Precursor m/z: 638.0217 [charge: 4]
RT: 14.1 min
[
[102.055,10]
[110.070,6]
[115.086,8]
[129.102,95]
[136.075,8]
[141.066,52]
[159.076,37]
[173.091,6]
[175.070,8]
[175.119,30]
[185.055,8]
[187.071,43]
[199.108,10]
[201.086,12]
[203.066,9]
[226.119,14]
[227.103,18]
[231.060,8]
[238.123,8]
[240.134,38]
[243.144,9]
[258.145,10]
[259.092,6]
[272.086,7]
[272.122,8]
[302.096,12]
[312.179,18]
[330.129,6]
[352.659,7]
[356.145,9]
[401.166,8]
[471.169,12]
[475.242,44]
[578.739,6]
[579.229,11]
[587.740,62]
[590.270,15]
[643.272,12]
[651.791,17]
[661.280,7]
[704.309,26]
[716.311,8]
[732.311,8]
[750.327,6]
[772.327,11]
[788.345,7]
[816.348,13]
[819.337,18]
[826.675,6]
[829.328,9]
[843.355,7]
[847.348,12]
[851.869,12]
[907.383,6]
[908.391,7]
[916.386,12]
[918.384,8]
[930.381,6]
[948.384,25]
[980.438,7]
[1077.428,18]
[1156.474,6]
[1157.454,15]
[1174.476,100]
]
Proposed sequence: ADDSSNKEAAEEKPEEDNDYHR, probability 0.99
PTMs: none | Molecular formula: C102H153N31O46 | Error: -0.4 ppm | Observed mass: 2548.058 Da
Assigned peaks:
y1 175.119
y2 312.179
y3 475.242
y3^2+ 238.123
y4 590.270
y5 704.309
y5^2+ 352.659
y6 819.337
y7 948.384
y8 1077.428
y9 1174.476
y9^2+ 587.740
y10^2+ 651.791
y11^2+ 716.311
y13^2+ 816.348
y14^2+ 851.869
y15^2+ 916.386
y16^2+ 980.438
y20^3+ 788.345
y21^3+ 826.675
b2 187.071
b3 302.096
b8 847.348
b9 918.384
y6-18^2+ 401.166
y7-18 930.381
y9-18 1156.474
y9-17 1157.454
y9-18^2+ 578.739
y9-17^2+ 579.229
y10-17^2+ 643.272
y12-17^2+ 772.327
y14-17^2+ 843.355
y15-18^2+ 907.383
b8-18 829.328
a2 159.076
internal EA-28 173.091
internal SS 175.070
internal DS-18 185.055
internal PE-28 199.108
internal EA 201.086
internal DS 203.066
internal PE 227.103
internal DD 231.060
internal KE-18 240.134
internal NK 243.144
internal KE 258.145
internal EE 259.092
internal EAA 272.122
internal AEE 330.129
internal PEE 356.145
internal PEED 471.169
imm. E 102.055
imm. H 110.070
imm. Y 136.075

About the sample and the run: Experimental condition: run type: standard. Frag. method: HCD. Sample: chemically synthesised peptides.